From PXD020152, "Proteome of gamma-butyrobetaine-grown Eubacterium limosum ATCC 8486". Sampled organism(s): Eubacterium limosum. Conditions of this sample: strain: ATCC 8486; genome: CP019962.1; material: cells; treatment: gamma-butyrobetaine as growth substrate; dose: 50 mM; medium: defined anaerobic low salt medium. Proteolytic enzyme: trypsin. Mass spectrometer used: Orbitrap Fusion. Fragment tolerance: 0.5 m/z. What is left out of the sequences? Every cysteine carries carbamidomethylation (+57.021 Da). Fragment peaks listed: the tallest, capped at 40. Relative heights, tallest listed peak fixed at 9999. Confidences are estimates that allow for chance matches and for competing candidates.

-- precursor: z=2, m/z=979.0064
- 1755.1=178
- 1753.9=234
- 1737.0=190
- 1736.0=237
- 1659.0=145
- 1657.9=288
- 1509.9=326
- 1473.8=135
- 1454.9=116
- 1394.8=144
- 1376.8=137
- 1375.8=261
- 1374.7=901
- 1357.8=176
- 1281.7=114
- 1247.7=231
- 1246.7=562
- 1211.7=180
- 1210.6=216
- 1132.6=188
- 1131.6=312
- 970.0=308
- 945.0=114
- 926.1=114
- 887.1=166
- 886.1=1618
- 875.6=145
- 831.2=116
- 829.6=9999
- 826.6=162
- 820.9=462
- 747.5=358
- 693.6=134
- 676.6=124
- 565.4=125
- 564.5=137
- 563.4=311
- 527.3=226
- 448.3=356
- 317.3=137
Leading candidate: VSIPSVQDQQQALDMIGK
Reliability: 99%
Formula: C83H141N23O29S; Calculated mass: 1955.9986 Da; Mass error: -0.2 ppm; Explained intensity: 86%; Cleavages seen: 11 of 17; Order not fixed by the main ion series: V1-S2, P4-V6, I16-K18
Identified fragments:
m/z 317.3: y(3)
m/z 448.3: y(4)
m/z 563.4: y(5)
m/z 564.5: y(5) 13C
m/z 747.5: y(7)
m/z 829.6: y(15)++
m/z 875.6: y(8)
m/z 886.1: y(16)++
m/z 970.0: precursor-H2O++
m/z 1131.6: y(10)
m/z 1132.6: y(10) 13C
m/z 1210.6: b(11)
m/z 1211.7: b(11) 13C
m/z 1246.7: y(11)
m/z 1247.7: y(11) 13C
m/z 1281.7: b(12)
m/z 1374.7: y(12)
m/z 1375.8: y(12) 13C
m/z 1394.8: b(13)
m/z 1509.9: b(14)
m/z 1657.9: y(15)
m/z 1659.0: y(15) 13C
m/z 1736.0: b(16)-H2O